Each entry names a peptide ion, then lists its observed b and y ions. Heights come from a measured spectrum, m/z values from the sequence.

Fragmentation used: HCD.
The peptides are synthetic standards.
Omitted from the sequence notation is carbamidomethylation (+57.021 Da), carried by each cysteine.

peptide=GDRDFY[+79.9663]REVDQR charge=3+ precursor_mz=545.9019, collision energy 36
175.119 23 y1
303.178 100 y2
329.157 4 b3
418.204 5 y3
444.184 9 b4
495.695 7 b7^2
517.273 4 y4
523.227 4 y7^2
560.216 9 b8^2
591.252 6 b5
596.761 9 y8^2
609.751 9 b9^2
654.274 8 y9^2
667.264 72 b10^2
731.293 2 b11^2
834.282 1 b6

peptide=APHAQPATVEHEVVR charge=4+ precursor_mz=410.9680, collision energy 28
169.097 11 b2
175.119 14 y1
253.130 12 b5^2
274.187 7 y2
301.656 30 b6^2
306.156 13 b3
320.182 38 y5^2
323.510 1 y8^3
373.256 19 y3
377.193 12 b4
379.540 32 y10^3
384.704 29 y6^2
387.698 1 b8^2
434.238 32 y7^2
484.762 100 y8^2
491.592 11 y13^3
502.298 40 y4
505.252 54 b5
520.280 33 y9^2
523.943 14 y14^3
568.807 34 y10^2
602.305 2 b6
639.357 44 y5
668.354 2 y12^2
673.342 2 b7
768.400 55 y6
867.468 10 y7
968.516 9 y8
1039.553 3 y9
1136.606 2 y10

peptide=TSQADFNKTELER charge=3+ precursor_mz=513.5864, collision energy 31
175.119 11 y1
189.087 25 b2
304.162 5 y2
317.146 1 b3
324.172 2 y5^2
388.219 6 y6^2
417.246 19 y3
445.241 17 y7^2
518.775 29 y8^2
546.288 24 y4
576.288 44 y9^2
611.807 100 y10^2
647.336 55 y5
675.836 52 y11^2
719.352 62 y12^2
775.431 18 y6
889.474 17 y7
1036.542 10 y8
1151.569 9 y9
1222.606 4 y10

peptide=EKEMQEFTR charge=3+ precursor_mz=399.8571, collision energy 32
175.119 45 y1
212.121 5 y3^2
258.145 7 b2
276.167 64 y2
323.647 2 b5^2
387.187 12 b3
423.235 100 y3
518.228 6 b4
552.278 57 y4
680.336 7 y5
811.377 2 y6
940.419 1 y7

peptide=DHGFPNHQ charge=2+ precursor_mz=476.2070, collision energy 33
147.076 17 y1
253.093 100 b2
284.135 33 y2
310.115 44 b3
457.183 19 b4
495.231 46 y4
642.299 15 y5
668.279 23 b6
699.321 28 y6

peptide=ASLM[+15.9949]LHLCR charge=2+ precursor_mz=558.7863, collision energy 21
175.119 45 y1
335.150 56 y2
419.196 19 b4
423.210 46 y6^2
448.234 69 y3
479.752 100 y7^2
523.268 39 y8^2
532.280 14 b5
585.293 91 y4
669.339 53 b6
698.377 67 y5
782.423 61 b7
845.412 42 y6
942.454 20 b8

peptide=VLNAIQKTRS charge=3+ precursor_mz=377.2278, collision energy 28
213.160 9 b2
262.151 3 y2
310.180 3 y5^2
327.203 1 b3
363.199 13 y3
366.722 15 y6^2
398.240 2 b4
402.240 27 y7^2
459.262 99 y8^2
491.294 22 y4
515.804 100 y9^2
619.352 48 y5
732.436 21 y6
803.473 11 y7
917.516 3 y8

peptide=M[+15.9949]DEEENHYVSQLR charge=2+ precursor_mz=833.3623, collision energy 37
175.119 42 y1
263.070 34 b2
288.203 13 y2
392.112 27 b3
416.262 12 y3
451.746 15 y7^2
503.294 74 y4
508.767 5 y8^2
521.155 7 b4
573.289 4 y9^2
602.362 75 y5
637.810 5 y10^2
650.197 3 b5
702.331 7 y11^2
759.845 8 y12^2
764.240 3 b6
765.425 100 y6
901.299 5 b7
902.484 46 y7
1016.527 30 y8
1064.363 2 b8
1145.570 18 y9
1274.612 11 y10
1403.655 5 y11
1518.682 2 y12

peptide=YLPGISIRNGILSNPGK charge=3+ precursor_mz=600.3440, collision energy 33
147.113 12 y1
204.134 9 y2
277.155 16 b2
301.187 63 y3
415.230 6 y4
502.262 9 y5
528.301 2 y10^2
584.844 5 y11^2
615.346 10 y6
628.359 36 y12^2
684.902 22 y13^2
713.412 65 y14^2
744.429 1 b7
761.939 100 y15^2
785.452 1 y8
899.495 2 y9
1055.596 1 y10

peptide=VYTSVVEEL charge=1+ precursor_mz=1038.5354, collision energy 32
132.102 10 y1
261.145 10 y2
263.139 100 b2
364.187 44 b3
390.187 4 y3
451.219 40 b4
489.255 4 y4
550.287 37 b5
649.356 7 b6
778.398 3 b7

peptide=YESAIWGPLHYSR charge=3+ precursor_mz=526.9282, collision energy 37
175.119 9 y1
262.151 9 y2
281.640 17 y4^2
293.113 27 b2
338.182 2 y5^2
380.145 6 b3
386.709 19 y6^2
415.219 32 y7^2
425.214 27 y3
508.259 19 y8^2
562.273 34 y4
564.801 4 y9^2
675.357 10 y5
772.410 40 y6
829.432 100 y7
1015.511 60 y8
1017.504 2 b9
1128.595 5 y9

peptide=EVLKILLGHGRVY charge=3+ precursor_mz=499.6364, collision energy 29
182.081 18 y1
229.118 44 b2
281.150 1 y2
316.169 95 y5^2
342.202 5 b3
344.680 56 y6^2
401.222 29 y7^2
437.251 4 y3
457.764 33 y8^2
470.297 3 b4
502.319 6 b9^2
514.306 75 y9^2
578.353 75 y10^2
583.381 8 b5
631.331 20 y5
634.896 100 y11^2
658.414 3 b12^2
684.430 5 y12^2
688.353 56 y6
696.465 9 b6
801.437 16 y7
866.571 5 b8
914.521 9 y8
1027.605 6 y9

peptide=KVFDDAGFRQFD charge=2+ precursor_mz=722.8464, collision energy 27
134.045 10 y1
228.171 19 b2
375.239 9 b3
409.172 14 y3
490.266 20 b4
565.273 7 y4
582.793 10 b10^2
605.293 20 b5
609.265 9 y10^2
656.328 38 b11^2
769.363 18 y6
840.400 32 y7
880.420 7 b8
955.427 43 y8
1036.521 6 b9
1070.454 36 y9
1217.522 100 y10
1316.591 31 y11

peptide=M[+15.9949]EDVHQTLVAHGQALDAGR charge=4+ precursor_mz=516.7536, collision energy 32
175.119 12 y1
209.606 3 y4^2
232.140 8 y2
277.085 9 b2
303.178 87 y3
314.623 5 b5^2
378.653 5 b6^2
392.112 10 b3
418.204 100 y4
429.177 6 b7^2
445.543 3 b12^3
462.736 48 y9^2
479.592 3 y14^3
485.719 3 b8^2
491.181 7 b4
498.254 33 y10^2
511.909 4 b14^3
525.278 36 y15^3
531.289 39 y5
547.789 45 y11^2
558.301 19 y16^3
570.771 3 b10^2
596.643 29 y17^3
602.326 64 y6
604.331 34 y12^2
628.240 5 b5
639.301 2 b11^2
639.657 18 y18^3
654.855 59 y13^2
667.812 2 b12^2
718.884 24 y14^2
730.384 20 y7
731.841 2 b13^2
756.298 2 b6
767.359 4 b14^2
787.406 82 y8
924.465 15 y9
995.502 12 y10
1094.570 4 y11